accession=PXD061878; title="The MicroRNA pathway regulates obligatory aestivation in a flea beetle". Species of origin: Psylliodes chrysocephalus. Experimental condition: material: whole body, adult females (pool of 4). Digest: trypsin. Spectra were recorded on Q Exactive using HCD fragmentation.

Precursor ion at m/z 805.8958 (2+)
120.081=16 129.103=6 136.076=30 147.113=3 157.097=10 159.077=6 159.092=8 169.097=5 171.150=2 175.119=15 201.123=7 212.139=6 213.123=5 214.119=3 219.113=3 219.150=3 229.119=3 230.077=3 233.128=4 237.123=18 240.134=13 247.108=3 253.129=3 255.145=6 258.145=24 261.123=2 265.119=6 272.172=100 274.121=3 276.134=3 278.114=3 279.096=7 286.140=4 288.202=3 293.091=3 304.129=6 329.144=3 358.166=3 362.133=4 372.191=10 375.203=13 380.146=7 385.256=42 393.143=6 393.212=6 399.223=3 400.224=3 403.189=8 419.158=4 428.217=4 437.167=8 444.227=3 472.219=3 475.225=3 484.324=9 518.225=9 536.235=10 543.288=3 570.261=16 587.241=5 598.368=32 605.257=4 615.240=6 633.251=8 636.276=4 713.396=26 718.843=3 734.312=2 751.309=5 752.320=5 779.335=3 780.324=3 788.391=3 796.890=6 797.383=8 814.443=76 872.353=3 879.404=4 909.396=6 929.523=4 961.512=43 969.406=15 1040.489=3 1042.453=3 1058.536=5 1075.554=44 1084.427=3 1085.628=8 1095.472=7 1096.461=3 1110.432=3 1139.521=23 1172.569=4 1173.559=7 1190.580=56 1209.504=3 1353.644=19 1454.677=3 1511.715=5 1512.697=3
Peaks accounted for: 175.12 [y1 +R], 272.17 [y2 +P], 385.26 [y3 +L], 484.32 [y4 +V], 598.37 [y5 +N], 713.40 [y6 +D], 814.44 [y7 +T], 961.51 [y8 +F], 1075.55 [y9 +N], 1190.58 [y10 +D], 1353.64 [y11 +Y], 1511.72 [y13 +GT], 157.10 [b2 +VG], 258.15 [b3 +T], 536.24 [b5 +YD], 255.15 [y2-NH3], 1058.54 [y9-NH3], 1172.57 [y10-H2O], 1173.56 [y10-NH3], 718.84 [y12-H2O(2+)], 240.13 [b3-H2O], 518.23 [b5-H2O], 633.25 [b6-NH3], 779.34 [b7-H2O], 780.32 [b7-NH3], 1110.43 [b10-NH3], 1209.50 [b11-NH3], 129.10 [a2], 796.89 [prec-H2O(2+)], 797.38 [prec-NH3(2+)], 159.08 [internal GT], 214.12 [internal NV], 230.08 [internal DN], 237.12 [internal TY-CO], 247.11 [internal TY-H2O], 265.12 [internal TY], 279.10 [internal YD], 329.14 [internal DNV], 362.13 [internal TYD-H2O], 380.15 [internal TYD], 393.14 [internal YDN], 437.17 [internal GTYD], 120.08 [F immonium], 136.08 [Y immonium]
Peptide candidates:
#1 VGTYDNFTDNVLPR, high
Formula: C71H107N19O24; Monoisotopic mass: 1609.7736 Da; Precursor mass error: +2.1 ppm; Backbone bonds with an ion: 13 of 13; Protein: 1,4-alpha-glucan branching enzyme (PSYICH_LOCUS12677, A0A9P0GJT3); Position in protein: 207-220; Species: Psylliodes chrysocephalus; Observed mass: 1609.777 Da; Stretches of unproven order: none